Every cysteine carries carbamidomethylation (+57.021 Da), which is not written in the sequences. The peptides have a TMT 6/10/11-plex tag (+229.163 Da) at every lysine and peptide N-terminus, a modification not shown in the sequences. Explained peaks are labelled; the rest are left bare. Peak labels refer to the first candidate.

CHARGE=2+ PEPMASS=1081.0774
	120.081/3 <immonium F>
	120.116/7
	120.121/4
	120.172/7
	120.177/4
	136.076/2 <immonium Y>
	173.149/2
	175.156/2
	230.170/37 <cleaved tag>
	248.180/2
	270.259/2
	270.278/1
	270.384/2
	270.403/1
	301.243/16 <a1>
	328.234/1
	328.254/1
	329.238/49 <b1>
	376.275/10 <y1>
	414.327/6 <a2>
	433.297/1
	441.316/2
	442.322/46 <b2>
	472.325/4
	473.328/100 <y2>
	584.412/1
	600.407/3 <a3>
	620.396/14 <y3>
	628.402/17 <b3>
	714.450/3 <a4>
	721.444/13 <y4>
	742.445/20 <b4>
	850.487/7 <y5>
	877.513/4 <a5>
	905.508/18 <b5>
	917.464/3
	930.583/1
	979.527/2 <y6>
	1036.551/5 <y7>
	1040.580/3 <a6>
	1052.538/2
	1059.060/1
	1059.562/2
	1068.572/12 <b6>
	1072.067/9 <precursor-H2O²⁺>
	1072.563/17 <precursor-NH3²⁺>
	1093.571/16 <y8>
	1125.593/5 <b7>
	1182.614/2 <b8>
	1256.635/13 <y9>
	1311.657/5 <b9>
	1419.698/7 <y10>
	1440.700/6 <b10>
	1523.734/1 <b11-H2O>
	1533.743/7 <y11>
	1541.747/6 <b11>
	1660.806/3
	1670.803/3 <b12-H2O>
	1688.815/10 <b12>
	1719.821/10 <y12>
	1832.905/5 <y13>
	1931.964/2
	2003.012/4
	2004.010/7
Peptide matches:
  VIWNYYGGEETFPK [0.99]
PTMs: only the fixed ones; Theoretical neutral mass: 2160.1297 Da; Precursor mass error: +4.9 ppm; Matched intensity: 88%; Backbone bonds with an ion: 13 of 13; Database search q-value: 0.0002; Protein match: Exopolyphosphatase (DQK91_06970, A0A6P1ZKI2); Residues: 90-103; Taxon: Oceanidesulfovibrio marinus; Order taken from the database: none

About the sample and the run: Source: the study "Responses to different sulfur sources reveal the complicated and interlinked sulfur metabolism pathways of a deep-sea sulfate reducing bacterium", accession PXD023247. In terms of species, the sample is from Oceanidesulfovibrio marinus. The sample: run type: fraction series; strain: CS1; material: cells. Peptides were generated by digestion with trypsin. Measured on Q Exactive Plus (HCD).